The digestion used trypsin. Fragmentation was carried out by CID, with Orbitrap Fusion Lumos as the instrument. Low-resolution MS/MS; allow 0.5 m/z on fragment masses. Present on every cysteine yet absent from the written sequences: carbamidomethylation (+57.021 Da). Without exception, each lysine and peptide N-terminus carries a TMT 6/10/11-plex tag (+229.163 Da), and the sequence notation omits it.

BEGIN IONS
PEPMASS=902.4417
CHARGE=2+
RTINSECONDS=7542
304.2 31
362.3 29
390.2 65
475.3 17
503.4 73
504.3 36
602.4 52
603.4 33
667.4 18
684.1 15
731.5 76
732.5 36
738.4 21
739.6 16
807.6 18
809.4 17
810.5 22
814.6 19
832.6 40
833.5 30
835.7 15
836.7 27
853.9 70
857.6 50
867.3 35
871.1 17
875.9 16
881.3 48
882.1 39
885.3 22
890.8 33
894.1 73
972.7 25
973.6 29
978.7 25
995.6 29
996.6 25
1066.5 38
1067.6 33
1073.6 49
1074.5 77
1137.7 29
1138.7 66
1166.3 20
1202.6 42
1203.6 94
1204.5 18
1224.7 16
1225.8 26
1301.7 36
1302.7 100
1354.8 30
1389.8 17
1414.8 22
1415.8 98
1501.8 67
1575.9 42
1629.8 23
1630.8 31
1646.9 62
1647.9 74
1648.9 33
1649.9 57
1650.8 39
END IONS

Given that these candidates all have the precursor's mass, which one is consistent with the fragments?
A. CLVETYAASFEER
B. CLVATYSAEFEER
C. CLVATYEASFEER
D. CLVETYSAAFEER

A

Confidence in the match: 99%
Assigned peaks: 304.2 y2, 362.3 a1, 390.2 b1, 475.3 a2, 503.4 b2, 602.4 b3, 667.4 y5, 731.5 b4, 732.5 b4 isotope, 738.4 y6, 809.4 y7, 814.6 b5-H2O, 832.6 b5, 972.7 y8, 995.6 b6, 1066.5 b7, 1073.6 y9, 1137.7 b8, 1202.6 y10, 1224.7 b9, 1301.7 y11, 1414.8 y12, 1629.8 b12